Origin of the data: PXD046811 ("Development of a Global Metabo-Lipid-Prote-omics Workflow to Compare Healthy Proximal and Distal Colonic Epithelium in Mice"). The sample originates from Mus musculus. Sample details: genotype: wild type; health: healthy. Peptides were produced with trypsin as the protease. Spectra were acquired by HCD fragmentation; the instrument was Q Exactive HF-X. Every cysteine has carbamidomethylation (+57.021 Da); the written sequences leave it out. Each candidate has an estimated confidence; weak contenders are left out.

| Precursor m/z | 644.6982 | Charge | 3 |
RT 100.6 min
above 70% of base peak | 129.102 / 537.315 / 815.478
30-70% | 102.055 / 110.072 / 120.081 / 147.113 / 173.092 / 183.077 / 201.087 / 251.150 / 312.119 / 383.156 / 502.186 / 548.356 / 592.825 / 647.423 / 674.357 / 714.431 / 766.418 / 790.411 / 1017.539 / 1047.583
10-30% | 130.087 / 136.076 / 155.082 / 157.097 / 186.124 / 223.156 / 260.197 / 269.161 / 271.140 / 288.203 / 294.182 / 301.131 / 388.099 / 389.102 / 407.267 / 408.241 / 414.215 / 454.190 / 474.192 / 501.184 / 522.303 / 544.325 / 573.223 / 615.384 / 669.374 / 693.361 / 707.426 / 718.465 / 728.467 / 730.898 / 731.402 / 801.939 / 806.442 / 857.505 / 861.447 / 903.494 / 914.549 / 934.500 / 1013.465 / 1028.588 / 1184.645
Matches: {"HILLAVANDQELNQLLK": "90%"}
Calculated monoisotopic mass: 1931.0840 Da
Bond coverage: 9 of 16
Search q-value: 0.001
From protein: Core histone macro-H2A (Macroh2a3, Q9D3V6)
Position in protein: 80-96
Precursor neutral mass: 1931.073 Da
Stretches of unproven order: H1-I2, L3-A5, N8-Q10, N13-L15
Peaks accounted for: 102.055 immonium E, 110.072 immonium H, 129.102 y1-H2O, 130.087 y1-NH3, 147.113 y1, 223.156 a2, 251.150 b2, 260.197 y2, 408.241 b8-NH3^2, 548.356 b5, 615.384 y5, 647.423 b6, 718.465 b7, 728.467 y6, 815.478 b8-NH3, 857.505 y7
Probably mixed in: GVNLKDYLNVTAVHLFK (3+), giving 157.097 b2, 271.140 b3, 294.182 y2, 407.267 y3, 544.325 y4, 714.431 y6, 790.411 b7, 903.494 b8, 914.549 y8, 1017.539 b9, 1028.588 y9